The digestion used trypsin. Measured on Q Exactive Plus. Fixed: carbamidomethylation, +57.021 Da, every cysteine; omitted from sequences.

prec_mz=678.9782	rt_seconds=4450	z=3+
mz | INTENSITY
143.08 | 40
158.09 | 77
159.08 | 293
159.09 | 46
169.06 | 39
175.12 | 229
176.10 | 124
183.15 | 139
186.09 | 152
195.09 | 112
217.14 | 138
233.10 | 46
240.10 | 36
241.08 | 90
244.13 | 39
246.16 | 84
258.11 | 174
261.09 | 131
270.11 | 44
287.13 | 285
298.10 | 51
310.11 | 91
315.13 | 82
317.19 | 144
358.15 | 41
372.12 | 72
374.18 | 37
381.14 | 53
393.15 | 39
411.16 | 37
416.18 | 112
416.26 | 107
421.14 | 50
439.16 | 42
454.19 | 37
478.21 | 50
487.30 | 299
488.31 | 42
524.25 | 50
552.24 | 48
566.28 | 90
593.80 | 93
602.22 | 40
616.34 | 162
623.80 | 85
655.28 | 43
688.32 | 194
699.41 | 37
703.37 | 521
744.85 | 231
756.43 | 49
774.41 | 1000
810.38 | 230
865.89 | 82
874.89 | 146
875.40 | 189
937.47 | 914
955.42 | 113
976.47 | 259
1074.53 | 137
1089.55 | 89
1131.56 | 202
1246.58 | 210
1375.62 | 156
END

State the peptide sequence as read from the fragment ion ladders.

Precursor record: m/z 678.9782 | charge 3+ | neutral mass 2033.913 Da.

From the C-terminus, the y series, with water plus one proton (19.018) as its origin:
y1 175.12: +156.10 = R
y2 246.16: +71.04 = A
y3 317.19: +71.03 = A
y4 416.26: +99.07 = V
y5 487.30: +71.04 = A
y6 616.34: +129.04 = E
y7 703.37: +87.03 = S
y8 774.41: +71.04 = A
y9 937.47: +163.06 = Y
y10 1074.53: +137.06 = H
y11 1131.56: +57.03 = G
y12 1246.58: +115.02 = D
y13 1375.62: +129.04 = E
Remaining mass between the last y ion and MH+: 659.30 = an unresolved gap

From the N-terminus, the b series, with one proton (1.007) as its origin:
b2 159.08: +158.07 = a gap that could be A + S, or G + T
b3 287.13: +128.05 = Q
b4 416.18: +129.05 = E

Between the cleavages of b 416.18 and y 1375.62, by the precursor mass: 244.13 = a gap that could be F + P, or L/I + M

Combined: [158.07 Da]QE[244.13 Da]EDGHYASEAVAAR. These steps give only the mass of each gap.

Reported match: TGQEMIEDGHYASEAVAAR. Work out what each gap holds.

Gap 158.07 -> TG (158.069)
Gap 244.13 -> MI (244.125)
Total: 2033.911 Da calculated, 2033.913 Da from the precursor.

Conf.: 99%
Fragment assignments: 143.08 [int AA] | 158.09 [y1-17] | 159.08 [b2] | 175.12 [y1] | 186.09 [int GQ] | 195.09 [int GH] | 233.10 [int EM-28] | 240.10 [int QE-18] | 246.16 [y2] | 258.11 [int QE] | 261.09 [int EM] | 270.11 [b3-17] | 287.13 [b3] | 310.11 [int DGH] | 315.13 [int GQE] | 317.19 [y3] | 374.18 [int EMI] | 416.18 [b4] | 416.26 [y4] | 439.16 [int EDGH] | 487.30 [y5] | 566.28 [y11^2] | 616.34 [y6] | 623.80 [y12^2] | 688.32 [y13^2] | 703.37 [y7] | 744.85 [y14^2] | 774.41 [y8] | 810.38 [y15^2] | 865.89 [y16-18^2] | 874.89 [y16^2] | 875.40 [y16^2+i] | 937.47 [y9] | 1074.53 [y10] | 1131.56 [y11] | 1246.58 [y12] | 1375.62 [y13]